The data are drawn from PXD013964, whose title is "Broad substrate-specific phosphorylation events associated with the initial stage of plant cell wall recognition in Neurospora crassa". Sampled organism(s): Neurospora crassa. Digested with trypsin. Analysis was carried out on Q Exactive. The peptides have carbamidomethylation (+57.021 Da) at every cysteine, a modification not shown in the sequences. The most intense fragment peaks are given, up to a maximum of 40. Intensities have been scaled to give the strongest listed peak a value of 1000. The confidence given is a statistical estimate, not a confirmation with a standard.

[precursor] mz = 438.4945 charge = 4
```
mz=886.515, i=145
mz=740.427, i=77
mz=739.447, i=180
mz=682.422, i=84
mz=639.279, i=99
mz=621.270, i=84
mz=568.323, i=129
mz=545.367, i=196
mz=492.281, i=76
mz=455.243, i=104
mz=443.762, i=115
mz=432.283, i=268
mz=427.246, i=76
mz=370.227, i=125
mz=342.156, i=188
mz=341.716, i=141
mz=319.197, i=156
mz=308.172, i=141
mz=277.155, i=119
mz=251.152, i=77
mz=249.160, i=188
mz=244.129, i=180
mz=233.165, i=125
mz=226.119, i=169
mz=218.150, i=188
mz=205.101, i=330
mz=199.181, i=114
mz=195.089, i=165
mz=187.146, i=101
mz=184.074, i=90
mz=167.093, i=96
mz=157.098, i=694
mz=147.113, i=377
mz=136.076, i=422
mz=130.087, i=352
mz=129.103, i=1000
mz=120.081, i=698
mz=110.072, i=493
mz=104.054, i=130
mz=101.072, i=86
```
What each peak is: 129.103: y1-H2O+, 120.081: imm. F, 110.072: imm. H, 136.076: imm. Y, 147.113: y1+, 130.087: y1-NH3+, 205.101: a2+, 432.283: y4+, 545.367: y5+, 218.150: y2+, 249.160: YL-CO internal, 342.156: FGH internal, 739.447: y7+, 244.129: DK internal, 195.089: GH internal, 319.197: y3+, 886.515: y8+, 308.172: GHI internal, 341.716: y6++, 104.054: imm. M, 370.227: y7++, 277.155: YL internal, 443.762: y8++, 455.243: LFGH internal, 639.279: b5+, 167.093: GH-CO internal, 682.422: y6+, 621.270: b5-H2O+, 251.152: HI internal
Peptide matches:
1) TMDKYLLFGHILTAK - 0.99
Precursor error: +0.1 ppm | Explained intensity: 80% | Bond coverage: 9 of 14 | Source protein: RRM domain-containing protein (NCU08518, Q7SBX5) | Residues: 252-266 | Protein's organism: Neurospora crassa | Neutral mass: 1749.949 Da